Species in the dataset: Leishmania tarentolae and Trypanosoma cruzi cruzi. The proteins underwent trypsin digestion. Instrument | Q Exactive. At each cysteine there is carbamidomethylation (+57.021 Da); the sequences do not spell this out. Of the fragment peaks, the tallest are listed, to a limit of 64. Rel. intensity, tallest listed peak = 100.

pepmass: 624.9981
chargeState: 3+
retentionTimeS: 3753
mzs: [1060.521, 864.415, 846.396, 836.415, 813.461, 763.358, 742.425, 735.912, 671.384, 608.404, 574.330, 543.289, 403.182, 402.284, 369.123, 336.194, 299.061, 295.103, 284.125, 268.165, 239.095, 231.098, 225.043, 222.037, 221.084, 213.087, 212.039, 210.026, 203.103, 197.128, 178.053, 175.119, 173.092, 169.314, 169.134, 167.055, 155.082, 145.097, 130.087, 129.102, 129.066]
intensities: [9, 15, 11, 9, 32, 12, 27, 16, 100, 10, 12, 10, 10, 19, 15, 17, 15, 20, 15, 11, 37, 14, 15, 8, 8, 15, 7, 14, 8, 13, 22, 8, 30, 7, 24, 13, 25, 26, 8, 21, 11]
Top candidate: unassigned